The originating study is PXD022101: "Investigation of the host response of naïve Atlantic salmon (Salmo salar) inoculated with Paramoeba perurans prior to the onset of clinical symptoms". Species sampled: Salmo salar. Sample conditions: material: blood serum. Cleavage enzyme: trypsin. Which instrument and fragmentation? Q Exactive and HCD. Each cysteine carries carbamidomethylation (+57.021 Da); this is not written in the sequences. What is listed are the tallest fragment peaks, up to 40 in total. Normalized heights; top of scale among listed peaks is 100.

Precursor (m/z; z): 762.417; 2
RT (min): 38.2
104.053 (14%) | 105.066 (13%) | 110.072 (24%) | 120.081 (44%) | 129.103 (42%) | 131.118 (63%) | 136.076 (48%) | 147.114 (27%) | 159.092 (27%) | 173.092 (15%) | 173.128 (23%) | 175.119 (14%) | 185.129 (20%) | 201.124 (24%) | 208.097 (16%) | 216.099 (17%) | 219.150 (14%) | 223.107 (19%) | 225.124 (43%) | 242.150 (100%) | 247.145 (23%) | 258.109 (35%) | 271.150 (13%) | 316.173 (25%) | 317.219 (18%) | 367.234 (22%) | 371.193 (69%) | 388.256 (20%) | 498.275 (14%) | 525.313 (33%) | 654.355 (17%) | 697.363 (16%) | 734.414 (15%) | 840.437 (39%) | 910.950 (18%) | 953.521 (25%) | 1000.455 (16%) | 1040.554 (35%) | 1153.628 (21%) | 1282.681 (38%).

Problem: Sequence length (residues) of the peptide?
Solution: It has 13 residues.

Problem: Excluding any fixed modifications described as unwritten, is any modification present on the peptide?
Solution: The answer is no.

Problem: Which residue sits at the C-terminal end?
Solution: Lysine, written K.

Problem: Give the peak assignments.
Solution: 147.114 y1 +K; 317.219 y3 +GL; 388.256 y4 +A; 525.313 y5 +H; 654.355 y6 +E; 840.437 y7 +W; 953.521 y8 +L; 1040.554 y9 +S; 1153.628 y10 +L; 1282.681 y11 +E; 242.150 b2 +IQ; 371.193 b3 +E; 129.103 y1-H2O; 697.363 y12-NH3^2; 225.124 b2-NH3; 173.128 internal LS-CO; 201.124 internal LS; 258.109 internal QE; 110.072 H immonium; 159.092 W immonium

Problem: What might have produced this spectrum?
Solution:
1) IQELSLWEHAGLK: 0.99